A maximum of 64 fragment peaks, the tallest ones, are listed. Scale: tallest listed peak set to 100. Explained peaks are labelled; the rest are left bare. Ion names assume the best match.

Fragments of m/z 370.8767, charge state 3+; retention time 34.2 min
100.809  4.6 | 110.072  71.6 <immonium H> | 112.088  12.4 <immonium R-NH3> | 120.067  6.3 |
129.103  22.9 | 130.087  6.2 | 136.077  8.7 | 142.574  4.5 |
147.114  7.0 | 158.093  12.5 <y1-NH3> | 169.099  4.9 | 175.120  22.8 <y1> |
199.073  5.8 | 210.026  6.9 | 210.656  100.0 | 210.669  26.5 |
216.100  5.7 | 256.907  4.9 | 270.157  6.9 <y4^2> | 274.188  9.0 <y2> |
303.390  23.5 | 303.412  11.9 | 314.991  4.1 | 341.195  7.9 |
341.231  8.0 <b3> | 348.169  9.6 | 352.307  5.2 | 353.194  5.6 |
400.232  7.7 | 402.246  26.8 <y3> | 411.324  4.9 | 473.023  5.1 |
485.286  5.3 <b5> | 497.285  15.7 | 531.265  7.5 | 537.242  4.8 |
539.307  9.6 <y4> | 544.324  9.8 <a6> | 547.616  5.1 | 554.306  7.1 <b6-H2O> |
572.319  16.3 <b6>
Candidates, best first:
1) RALSGSHQVR, 99%
Mods: none
Precursor mass error: +2.6 ppm
Explained intensity: 40%
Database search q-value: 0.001
Protein: Endoplasmic reticulum chaperone BiP (Hsc70-3, P29844)
Organism: Drosophila melanogaster

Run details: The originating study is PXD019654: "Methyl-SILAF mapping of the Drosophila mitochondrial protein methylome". Source organism: Drosophila melanogaster. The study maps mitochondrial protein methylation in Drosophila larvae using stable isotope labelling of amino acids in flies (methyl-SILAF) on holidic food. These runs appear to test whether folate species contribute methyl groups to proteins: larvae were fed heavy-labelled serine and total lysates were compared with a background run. Cleaved with trypsin. Dissociation method: HCD.